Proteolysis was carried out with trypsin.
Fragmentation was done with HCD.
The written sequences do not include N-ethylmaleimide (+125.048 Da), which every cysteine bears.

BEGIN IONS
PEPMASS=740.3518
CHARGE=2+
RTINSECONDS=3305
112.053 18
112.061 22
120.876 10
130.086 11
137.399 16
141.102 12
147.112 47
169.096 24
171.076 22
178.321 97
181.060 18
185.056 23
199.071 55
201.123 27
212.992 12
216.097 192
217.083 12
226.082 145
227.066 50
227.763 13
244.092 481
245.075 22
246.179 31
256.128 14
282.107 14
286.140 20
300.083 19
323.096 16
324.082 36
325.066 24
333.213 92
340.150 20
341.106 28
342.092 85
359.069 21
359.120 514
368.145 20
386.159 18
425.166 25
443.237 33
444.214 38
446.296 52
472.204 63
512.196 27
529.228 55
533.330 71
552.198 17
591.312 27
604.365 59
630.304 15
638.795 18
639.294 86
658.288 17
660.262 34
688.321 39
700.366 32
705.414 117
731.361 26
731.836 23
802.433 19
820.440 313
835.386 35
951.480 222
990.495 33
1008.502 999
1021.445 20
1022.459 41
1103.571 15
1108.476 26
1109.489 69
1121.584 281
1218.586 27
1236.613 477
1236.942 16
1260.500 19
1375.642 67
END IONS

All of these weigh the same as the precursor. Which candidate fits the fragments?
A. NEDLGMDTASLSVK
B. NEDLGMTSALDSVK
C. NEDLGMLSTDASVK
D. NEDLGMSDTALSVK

Which one? A, NEDLGMDTASLSVK. Count of matched b and y ions: 17 for A, 13 for B, 13 for C and 14 for D.

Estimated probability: 99%
Assigned peaks:
- 1008.502: y10
- 359.120: b3
- 244.092: b2
- 1236.613: y12
- 820.440: y8
- 1121.584: y11
- 951.480: y9
- 216.097: a2
- 226.082: b2-H2O
- 705.414: y7
- 333.213: y3
- 342.092: b3-NH3
- 533.330: y5
- 472.204: b4
- 604.365: y6
- 529.228: b5
- 199.071: int. DT-H2O
- 446.296: y4
- 227.066: b2-NH3
- 147.112: y1
- 660.262: b6
- 990.495: y10-H2O
- 246.179: y2
- 341.106: b3-H2O
- 512.196: b5-NH3
- 201.123: int. SL
- 731.836: prec-NH3²⁺
- 245.075: int. ED
- 286.140: int. DLG
- 802.433: y8-H2O
- 1103.571: y11-H2O
- 217.083: int. DT
- 130.086: y1-NH3